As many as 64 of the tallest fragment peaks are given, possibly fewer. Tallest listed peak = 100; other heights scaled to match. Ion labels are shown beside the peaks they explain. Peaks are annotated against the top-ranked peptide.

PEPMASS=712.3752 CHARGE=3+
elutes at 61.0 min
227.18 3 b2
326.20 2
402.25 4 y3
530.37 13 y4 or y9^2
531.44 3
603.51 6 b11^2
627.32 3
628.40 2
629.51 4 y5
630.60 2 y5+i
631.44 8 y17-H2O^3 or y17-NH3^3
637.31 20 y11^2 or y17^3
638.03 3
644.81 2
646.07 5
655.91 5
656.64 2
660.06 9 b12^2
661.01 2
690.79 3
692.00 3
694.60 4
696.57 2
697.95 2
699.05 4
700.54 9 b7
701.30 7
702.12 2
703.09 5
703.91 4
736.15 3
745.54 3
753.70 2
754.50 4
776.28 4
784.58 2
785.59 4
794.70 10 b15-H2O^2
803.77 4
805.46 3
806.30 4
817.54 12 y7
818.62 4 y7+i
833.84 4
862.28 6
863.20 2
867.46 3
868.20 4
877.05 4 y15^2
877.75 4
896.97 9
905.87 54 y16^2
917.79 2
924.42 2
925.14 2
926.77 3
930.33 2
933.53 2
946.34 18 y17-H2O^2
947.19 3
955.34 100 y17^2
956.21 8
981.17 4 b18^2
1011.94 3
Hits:
1) LLVGSDDYGRELTSVQNLR (confident)
Precursor mass error: +0.9 ppm; Bonds covered: 9 of 18; Residues the ladder does not order: S5-D7, Y8-E11, T13-S14, V15-Q16, N17-L18

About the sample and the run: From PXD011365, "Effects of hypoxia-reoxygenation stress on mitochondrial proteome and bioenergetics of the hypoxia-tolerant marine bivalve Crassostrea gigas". Sample: Magallana gigas. Sample conditions: material: gill mitochondria. Digestion protease: trypsin. Fragmentation was done with CID. Expect fragment mass errors of up to 0.5 m/z.